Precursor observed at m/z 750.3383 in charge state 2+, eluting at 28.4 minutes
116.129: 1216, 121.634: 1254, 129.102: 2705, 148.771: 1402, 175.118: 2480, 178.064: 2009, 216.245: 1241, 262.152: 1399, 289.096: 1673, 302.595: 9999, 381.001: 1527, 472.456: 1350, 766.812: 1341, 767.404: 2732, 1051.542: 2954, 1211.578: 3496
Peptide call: C[+57.0215]QC[+57.0215]GQVTYQLSR
Assignment confidence: 90%
Theoretical neutral mass: 1498.6657 Da | Precursor mass error: -2.4 ppm | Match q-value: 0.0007 | From protein: CENP-V/GFA domain-containing protein (ASPBRDRAFT_51451, A0A1L9UVM2) | Precursor neutral mass: 1498.662 Da
Assignments: 175.118 y1 +R; 262.152 y2 +S; 767.404 y6; 1051.542 y9 +GQV; 1211.578 y10 +C[+57.0215]; 289.096 b2 +C[+57.0215]Q

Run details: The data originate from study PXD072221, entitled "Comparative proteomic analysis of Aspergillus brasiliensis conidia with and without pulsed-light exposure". This one is from Aspergillus brasiliensis CBS 101740. Sample details: strain: CBS 101740; material: conidia; treatment: untreated control; dose: 0 J/cm2. Enzyme used for proteolysis: trypsin. Which instrument? Q Exactive HF.